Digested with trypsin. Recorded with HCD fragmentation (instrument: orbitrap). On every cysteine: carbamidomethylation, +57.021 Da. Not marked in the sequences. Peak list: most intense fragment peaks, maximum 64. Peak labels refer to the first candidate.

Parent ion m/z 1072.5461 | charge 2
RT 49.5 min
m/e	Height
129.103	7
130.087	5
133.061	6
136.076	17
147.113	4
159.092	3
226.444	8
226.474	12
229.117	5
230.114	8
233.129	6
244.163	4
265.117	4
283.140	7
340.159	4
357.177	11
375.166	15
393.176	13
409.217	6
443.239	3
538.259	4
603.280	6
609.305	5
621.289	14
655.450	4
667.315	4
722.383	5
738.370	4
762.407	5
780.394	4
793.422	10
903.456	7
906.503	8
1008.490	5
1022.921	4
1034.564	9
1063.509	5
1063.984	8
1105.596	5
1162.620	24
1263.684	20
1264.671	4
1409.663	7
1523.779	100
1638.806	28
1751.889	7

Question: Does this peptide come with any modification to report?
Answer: No modification to report.

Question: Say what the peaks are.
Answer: 1523.779 (y14); 1638.806 (y15); 1162.620 (y11); 1263.684 (y12); 136.076 (Y immonium); 375.166 (b3-H2O); 621.289 (b5); 393.176 (b3); 357.177 (internal-QLD); 793.422 (y7); 1034.564 (y9); 906.503 (y8); 230.114 (internal-TQ); 1751.889 (y16); 409.217 (y3); 603.280 (b5-H2O); 229.117 (internal-LD); 1105.596 (y10); 609.305 (y5); 762.407 (y14^2); 722.383 (y6); 538.259 (y4); 265.117 (b2)

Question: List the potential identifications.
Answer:
1. YTQLDPYTGAQLALAEAYR, strong, 90%

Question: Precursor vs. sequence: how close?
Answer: We calculate m/z 1072.5366, so the error is +8.9 ppm.

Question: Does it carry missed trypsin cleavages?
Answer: The peptide contains none.